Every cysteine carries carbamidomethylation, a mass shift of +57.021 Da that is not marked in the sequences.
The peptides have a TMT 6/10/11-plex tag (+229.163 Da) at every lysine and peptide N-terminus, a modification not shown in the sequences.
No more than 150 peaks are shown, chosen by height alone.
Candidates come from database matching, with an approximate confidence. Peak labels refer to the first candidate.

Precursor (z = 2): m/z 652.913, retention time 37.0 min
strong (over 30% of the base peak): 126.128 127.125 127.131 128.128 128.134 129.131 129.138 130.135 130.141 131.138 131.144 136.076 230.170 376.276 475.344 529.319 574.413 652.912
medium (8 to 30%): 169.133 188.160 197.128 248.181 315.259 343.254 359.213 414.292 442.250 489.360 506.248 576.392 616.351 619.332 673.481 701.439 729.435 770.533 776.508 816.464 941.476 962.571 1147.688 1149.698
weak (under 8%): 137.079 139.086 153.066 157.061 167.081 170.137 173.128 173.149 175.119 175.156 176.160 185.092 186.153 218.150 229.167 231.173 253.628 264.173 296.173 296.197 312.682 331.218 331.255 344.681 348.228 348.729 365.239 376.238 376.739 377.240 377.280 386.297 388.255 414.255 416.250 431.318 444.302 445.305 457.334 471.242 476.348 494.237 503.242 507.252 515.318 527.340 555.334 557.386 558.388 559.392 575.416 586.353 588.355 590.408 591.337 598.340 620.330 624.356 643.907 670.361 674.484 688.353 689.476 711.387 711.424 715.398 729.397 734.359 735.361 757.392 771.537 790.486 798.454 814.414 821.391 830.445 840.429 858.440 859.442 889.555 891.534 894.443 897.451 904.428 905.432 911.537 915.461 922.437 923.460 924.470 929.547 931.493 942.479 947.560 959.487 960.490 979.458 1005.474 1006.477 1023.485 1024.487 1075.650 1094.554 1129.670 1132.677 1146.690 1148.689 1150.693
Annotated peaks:
376.28	y1 +K
489.36	y2 +L
576.39	y3 +S
689.48	y4 +I
776.51	y5 +S
891.53	y6 +D
962.57	y7 +A
343.25	b1 +L
414.29	b2 +A
529.32	b3 +D
616.35	b4 +S
729.44	b5 +I
816.46	b6 +S
929.55	b7 +L
598.34	b4-H2O
711.42	b5-H2O
798.45	b6-H2O
911.54	b7-H2O
315.26	a1
386.30	a2
588.36	a4
701.44	a5
643.91	precursor-H2O^2
652.91	precursor^2
230.17	intact tag
126.13	tag reporter
127.13	tag reporter
127.13	tag reporter
128.13	tag reporter
128.13	tag reporter
129.13	tag reporter
129.14	tag reporter
130.14	tag reporter
130.14	tag reporter
131.14	tag reporter
131.14	tag reporter
231.17	intact tag isotope
377.28	y1 isotope
ID: LADSISLK (99%)
Molecular formula: C53[13C]8H107N11[15N]2O17
Matched intensity: 61%
Observed mass: 1303.811 Da
Order not shown by the fragments: none

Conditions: The sample was taken from Rattus norvegicus. Sample details: material: whole brain. The peptides result from digestion with trypsin. Fragmentation by HCD; spectra measured on Orbitrap Fusion.